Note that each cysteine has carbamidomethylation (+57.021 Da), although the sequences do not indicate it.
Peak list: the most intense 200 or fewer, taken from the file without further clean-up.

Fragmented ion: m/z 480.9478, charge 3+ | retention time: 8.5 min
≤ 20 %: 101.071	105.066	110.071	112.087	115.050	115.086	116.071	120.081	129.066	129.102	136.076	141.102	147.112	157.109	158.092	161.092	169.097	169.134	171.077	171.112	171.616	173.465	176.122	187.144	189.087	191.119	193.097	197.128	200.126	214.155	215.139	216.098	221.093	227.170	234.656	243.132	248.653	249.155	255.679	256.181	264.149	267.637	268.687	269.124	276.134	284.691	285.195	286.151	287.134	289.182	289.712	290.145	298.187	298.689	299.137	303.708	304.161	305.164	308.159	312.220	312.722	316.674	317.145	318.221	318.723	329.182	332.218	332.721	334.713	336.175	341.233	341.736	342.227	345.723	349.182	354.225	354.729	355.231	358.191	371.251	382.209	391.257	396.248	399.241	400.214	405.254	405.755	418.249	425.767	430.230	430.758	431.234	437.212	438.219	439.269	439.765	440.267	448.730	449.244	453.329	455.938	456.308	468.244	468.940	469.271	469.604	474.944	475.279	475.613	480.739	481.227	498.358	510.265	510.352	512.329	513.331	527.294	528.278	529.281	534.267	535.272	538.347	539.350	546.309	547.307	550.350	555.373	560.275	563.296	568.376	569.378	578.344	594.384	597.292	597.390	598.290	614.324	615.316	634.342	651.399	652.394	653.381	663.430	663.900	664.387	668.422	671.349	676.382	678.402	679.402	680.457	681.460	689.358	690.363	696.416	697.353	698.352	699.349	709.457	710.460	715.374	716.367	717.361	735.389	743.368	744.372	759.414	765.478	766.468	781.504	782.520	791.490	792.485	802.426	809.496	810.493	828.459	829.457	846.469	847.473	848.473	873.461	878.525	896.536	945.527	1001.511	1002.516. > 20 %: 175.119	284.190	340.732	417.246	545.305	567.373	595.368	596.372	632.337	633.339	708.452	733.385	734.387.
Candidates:
#1 RK[GG]PVLTSQLER (confidence 99%)
Mods: a diglycine remnant of ubiquitin on K2
Chemical formula: C61H109N21O19
Calculated monoisotopic mass: 1439.8209 Da
Precursor error: +0.5 ppm
Share of listed intensity explained: 65%
Bond coverage: 9 of 10
Organism: Mus musculus
Annotation:
mz,ion
101.071,immonium Q
112.087,immonium R-NH3
157.109,y1-H2O
158.092,y1-NH3
161.092,internal TS-CO
169.134,internal PV-CO
171.077,internal TS-H2O
175.119,y1
176.122,y1 iso1
187.144,internal LT-CO
189.087,internal TS
191.119,b2-H2O^2
197.128,internal PV
200.126,b2^2
215.139,internal LT
216.098,internal SQ
243.132,internal LE
248.653,b3^2
249.155,b3^2 iso1
264.149,y4-H2O^2
286.151,y2-H2O
287.134,y2-NH3
289.182,b4-H2O^2
298.187,b4^2
298.689,b4^2 iso1
299.137,internal TSQ-H2O
304.161,y2
305.164,y2 iso1
308.159,y5-NH3^2
316.674,y5^2
317.145,internal TSQ
329.182,internal SQL
345.723,b5-H2O^2
354.729,b5^2
355.231,b5^2 iso1
358.191,y6-H2O^2
371.251,a2
396.248,b6-H2O^2
405.254,b6^2
405.755,b6^2 iso1
417.246,y3
418.249,y3 iso1
430.230,internal LTSQ
439.269,internal K[GG]PV
439.765,b7-H2O^2
440.267,b7-H2O^2 iso1
474.944,prec-H2O^3
475.279,prec-H2O^3 iso1
475.613,prec-H2O^3 iso2
527.294,y4-H2O
528.278,y4-NH3
529.281,y4-NH3 iso1
545.305,y4
546.309,y4 iso1
547.307,y4 iso2
567.373,a4
568.376,a4 iso1
569.378,a4 iso2
578.344,b4-NH3
595.368,b4
596.372,b4 iso1
614.324,y5-H2O
615.316,y5-NH3
632.337,y5
633.339,y5 iso1
634.342,y5 iso2
680.457,a5
681.460,a5 iso1
708.452,b5
709.457,b5 iso1
710.460,b5 iso2
715.374,y6-H2O
733.385,y6
734.387,y6 iso1
735.389,y6 iso2
781.504,a6
791.490,b6-H2O
809.496,b6
810.493,b6 iso1
828.459,y7-H2O
829.457,y7-H2O iso1
846.469,y7
847.473,y7 iso1
848.473,y7 iso2
878.525,b7-H2O
896.536,b7

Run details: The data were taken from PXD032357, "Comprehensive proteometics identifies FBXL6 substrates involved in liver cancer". The sample analysed here came from Mus musculus. Proteolytic enzyme: trypsin. The peptide ions were fragmented by HCD; the mass spectrometer was Orbitrap Fusion.